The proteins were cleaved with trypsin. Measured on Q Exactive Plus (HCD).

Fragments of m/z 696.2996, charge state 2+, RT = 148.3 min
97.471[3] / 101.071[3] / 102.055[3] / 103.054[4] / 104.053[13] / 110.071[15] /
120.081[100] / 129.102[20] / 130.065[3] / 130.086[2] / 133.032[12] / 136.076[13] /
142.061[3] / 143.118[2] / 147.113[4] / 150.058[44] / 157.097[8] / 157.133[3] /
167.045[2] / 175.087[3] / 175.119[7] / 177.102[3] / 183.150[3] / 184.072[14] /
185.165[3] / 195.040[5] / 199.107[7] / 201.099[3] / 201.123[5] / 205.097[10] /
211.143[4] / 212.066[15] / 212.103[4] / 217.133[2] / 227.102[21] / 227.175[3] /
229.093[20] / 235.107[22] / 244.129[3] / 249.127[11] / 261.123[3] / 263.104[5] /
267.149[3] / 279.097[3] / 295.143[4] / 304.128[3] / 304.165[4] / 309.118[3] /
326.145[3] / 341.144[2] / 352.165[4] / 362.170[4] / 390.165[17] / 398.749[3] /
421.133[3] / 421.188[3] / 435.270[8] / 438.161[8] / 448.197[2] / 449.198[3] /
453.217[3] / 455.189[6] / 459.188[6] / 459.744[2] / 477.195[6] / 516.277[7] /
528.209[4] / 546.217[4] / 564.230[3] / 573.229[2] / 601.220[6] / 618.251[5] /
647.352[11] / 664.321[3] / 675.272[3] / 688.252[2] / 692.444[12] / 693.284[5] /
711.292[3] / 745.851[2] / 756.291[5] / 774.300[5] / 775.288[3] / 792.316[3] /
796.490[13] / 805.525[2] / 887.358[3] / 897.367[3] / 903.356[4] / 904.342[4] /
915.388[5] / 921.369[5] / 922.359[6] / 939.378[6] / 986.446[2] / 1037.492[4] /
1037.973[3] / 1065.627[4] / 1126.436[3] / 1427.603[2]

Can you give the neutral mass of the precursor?
With 1.00728 as the proton mass, (m/z − 1.00728) × 2 = 1390.585 Da.

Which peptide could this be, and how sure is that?
1) NNPEYSSFFGVM (very strong)

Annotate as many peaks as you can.
y1 = 150.058, y2 = 249.127, y4 = 453.217, b2 = 229.093, b3 = 326.145, b4 = 455.189, b5 = 618.251, b7 = 792.316, b8 = 939.378, b2-NH3 = 212.066, b3-NH3 = 309.118, b4-NH3 = 438.161, b5-NH3 = 601.220, b6-NH3 = 688.252, b7-H2O = 774.300, b7-NH3 = 775.288, b8-H2O = 921.369, b8-NH3 = 922.359, b10-NH3 = 1126.436, a2 = 201.099, int GV-CO = 129.102, int GV = 157.097, int FG-CO = 177.102, int PE-CO = 199.107, int FG = 205.097, int NP = 212.103, int PE = 227.102, int SF = 235.107, int FF-CO = 267.149, int FF = 295.143, int FGV = 304.165, int NPE = 341.144, int FFG = 352.165, int PEY = 390.165, int PEYS = 477.195, int PEYSS = 564.230, imm E = 102.055, imm M = 104.053, imm F = 120.081, imm Y = 136.076

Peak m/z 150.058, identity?
The ion y1 accounts for m/z 150.058: the last residue (M), charge 1+.

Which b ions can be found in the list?
b2, b3, b4, b5, b7 and b8.

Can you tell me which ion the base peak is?
The peak at m/z 120.081 is assigned to imm F, which represents the immonium ion of phenylalanine.